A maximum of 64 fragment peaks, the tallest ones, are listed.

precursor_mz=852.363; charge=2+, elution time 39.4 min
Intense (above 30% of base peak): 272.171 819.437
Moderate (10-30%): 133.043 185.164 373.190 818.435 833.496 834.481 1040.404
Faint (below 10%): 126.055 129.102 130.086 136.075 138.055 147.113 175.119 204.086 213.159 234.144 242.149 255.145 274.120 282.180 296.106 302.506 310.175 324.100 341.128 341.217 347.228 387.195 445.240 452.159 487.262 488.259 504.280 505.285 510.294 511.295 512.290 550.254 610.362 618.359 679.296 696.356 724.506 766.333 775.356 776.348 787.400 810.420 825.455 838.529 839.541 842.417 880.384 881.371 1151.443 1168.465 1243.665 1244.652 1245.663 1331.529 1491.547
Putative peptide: VIC[+57.0215]YQC[+57.0215]NSEYDPR [high]
Cleavages seen: 11 of 12
Precursor neutral mass: 1702.711 Da
Peptide ends: one end was not made by the enzyme
Marked peaks: 272.171 y2, 185.164 a2, 373.190 b3, 1040.404 y8, 133.043 Imm-C(cam), 296.106 C[+57.0215]Y-CO internal, 1331.529 y10, 136.075 Imm-Y, 1168.465 y9, 452.159 C[+57.0215]YQ internal, 175.119 y1, 213.159 b2, 1491.547 y11, 880.384 y7, 324.100 C[+57.0215]Y internal, 766.333 y6, 1151.443 y9-NH3, 274.120 IC[+57.0215] internal, 255.145 y2-NH3, 387.195 y3, 550.254 y4, 679.296 y5

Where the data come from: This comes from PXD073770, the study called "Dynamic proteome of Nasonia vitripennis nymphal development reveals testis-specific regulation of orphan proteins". The biological material was derived from Nasonia vitripennis. Enzyme: trypsin. The instrument in this experiment was Q Exactive HF.